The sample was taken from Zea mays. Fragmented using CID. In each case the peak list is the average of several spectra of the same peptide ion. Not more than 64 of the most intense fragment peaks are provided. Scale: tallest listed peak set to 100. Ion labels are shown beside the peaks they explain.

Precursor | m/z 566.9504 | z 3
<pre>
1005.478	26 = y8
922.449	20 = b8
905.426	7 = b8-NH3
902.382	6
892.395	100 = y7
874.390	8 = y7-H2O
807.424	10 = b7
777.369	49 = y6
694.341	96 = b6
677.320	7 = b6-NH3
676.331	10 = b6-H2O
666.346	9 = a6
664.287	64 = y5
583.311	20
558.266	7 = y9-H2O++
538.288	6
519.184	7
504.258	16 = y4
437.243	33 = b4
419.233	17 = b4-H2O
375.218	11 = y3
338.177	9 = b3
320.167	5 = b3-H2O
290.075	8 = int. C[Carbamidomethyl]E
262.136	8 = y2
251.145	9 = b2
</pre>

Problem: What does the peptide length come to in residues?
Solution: 14 residues in total.

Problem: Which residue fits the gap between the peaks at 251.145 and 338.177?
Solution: Delta = 87.032; match: serine (S) (residue mass 87.032).

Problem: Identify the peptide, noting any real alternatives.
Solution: HISVEQIDIC[Carbamidomethyl]EIDK (very high, 99%)

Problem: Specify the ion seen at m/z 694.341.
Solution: The m/z 694.341 peak is b6, meaning the first 6 residues (HISVEQ), charge 1+.

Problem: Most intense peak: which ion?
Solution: You are looking at y7 at m/z 892.395, which corresponds to the last 7 residues (DICEIDK), charge 1+.

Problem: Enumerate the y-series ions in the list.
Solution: y2, y3, y4, y5, y6, y7 and y8.

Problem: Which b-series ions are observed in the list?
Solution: b2, b3, b4, b6, b7 and b8.